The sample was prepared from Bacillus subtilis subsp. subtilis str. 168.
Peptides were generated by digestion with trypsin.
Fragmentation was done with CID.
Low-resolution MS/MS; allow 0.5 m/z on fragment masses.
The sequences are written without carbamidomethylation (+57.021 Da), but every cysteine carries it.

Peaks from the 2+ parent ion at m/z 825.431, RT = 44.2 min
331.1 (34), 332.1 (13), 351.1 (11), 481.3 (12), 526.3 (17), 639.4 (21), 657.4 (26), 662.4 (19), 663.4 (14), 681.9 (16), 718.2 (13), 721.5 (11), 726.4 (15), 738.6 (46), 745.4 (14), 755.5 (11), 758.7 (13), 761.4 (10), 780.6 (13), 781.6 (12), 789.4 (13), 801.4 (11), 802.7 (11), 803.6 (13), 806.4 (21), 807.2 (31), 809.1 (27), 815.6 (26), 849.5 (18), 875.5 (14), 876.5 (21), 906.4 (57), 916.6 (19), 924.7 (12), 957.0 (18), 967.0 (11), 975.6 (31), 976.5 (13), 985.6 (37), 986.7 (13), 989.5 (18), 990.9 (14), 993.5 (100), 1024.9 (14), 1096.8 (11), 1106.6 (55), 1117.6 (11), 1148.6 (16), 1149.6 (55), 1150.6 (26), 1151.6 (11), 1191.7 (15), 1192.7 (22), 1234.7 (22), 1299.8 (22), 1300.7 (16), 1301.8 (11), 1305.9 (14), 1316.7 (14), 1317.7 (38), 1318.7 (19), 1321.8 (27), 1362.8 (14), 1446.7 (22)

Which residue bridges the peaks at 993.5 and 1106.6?
The separation is 113.1, consistent with leucine or isoleucine (L/I) at residue mass 113.1.

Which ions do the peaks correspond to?
y10+ 993.5, y9+ 906.4, y11+ 1106.6, y14+ 1321.8, b8+ 657.4, y13+ 1234.7, b16+ 1446.7, b15+ 1299.8, b8-H2O+ 639.4, y8+ 849.5, b7-H2O+ 526.3, b15+ M+1 1300.7, b9-H2O+ 726.4, y15++ 718.2, y6+ 721.5, b10+ 801.4, y3+ 351.1

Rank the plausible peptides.
SAGLSGAISGGAEQLFGK
Match probability: 99%
Not ruled out: none

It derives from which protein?
Probable protein-export membrane protein SecG (secG, O32233), residues 27 to 44.